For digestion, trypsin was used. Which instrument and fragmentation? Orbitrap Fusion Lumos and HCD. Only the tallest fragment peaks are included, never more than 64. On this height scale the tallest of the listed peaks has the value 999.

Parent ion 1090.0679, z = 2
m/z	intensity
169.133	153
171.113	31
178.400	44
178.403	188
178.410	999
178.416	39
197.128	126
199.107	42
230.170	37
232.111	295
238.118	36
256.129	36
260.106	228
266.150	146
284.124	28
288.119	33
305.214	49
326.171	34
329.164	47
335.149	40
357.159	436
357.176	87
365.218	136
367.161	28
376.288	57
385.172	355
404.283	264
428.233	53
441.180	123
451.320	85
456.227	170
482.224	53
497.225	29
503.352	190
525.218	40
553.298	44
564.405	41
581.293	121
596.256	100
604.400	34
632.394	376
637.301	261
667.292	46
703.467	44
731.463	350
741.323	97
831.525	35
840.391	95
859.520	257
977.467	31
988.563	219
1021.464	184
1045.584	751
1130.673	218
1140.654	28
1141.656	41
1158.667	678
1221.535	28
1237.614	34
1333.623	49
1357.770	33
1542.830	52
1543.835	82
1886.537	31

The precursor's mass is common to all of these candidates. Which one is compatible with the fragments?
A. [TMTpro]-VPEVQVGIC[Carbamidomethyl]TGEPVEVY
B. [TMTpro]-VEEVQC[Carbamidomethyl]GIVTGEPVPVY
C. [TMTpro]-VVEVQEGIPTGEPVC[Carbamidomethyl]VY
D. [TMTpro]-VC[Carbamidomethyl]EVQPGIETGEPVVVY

Option: C; peptide: [TMTpro]-VVEVQEGIPTGEPVC[Carbamidomethyl]VY. The counts of b and y ions that match are 1 for A, 1 for B, 12 for C and 1 for D.

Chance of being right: 0.99
Peak labels: 169.133 [internal-PV-28]; 171.113 [internal-GI]; 197.128 [internal-PV]; 199.107 [internal-PT]; 232.111 [internal-VC[Carbamidomethyl]-28]; 238.118 [internal-PTG-18]; 256.129 [internal-PTG]; 260.106 [internal-VC[Carbamidomethyl]]; 284.124 [internal-GEP]; 288.119 [internal-TGE]; 305.214 [tag ion]; 326.171 [internal-EPV]; 357.159 [internal-PVC[Carbamidomethyl]]; 357.176 [internal-EVQ]; 376.288 [a1]; 385.172 [internal-PTGE]; 404.283 [b1]; 441.180 [y3]; 456.227 [internal-PVC[Carbamidomethyl]V]; 482.224 [internal-PTGEP]; 503.352 [b2]; 581.293 [internal-PTGEPV]; 604.400 [a3]; 632.394 [b3]; 637.301 [y5]; 703.467 [a4]; 731.463 [b4]; 831.525 [a5]; 859.520 [b5]; 988.563 [b6]; 1021.464 [y9]; 1045.584 [b7]; 1130.673 [a8]; 1140.654 [b8-18]; 1158.667 [b8]; 1542.830 [b12]; 1543.835 [b12 isotope]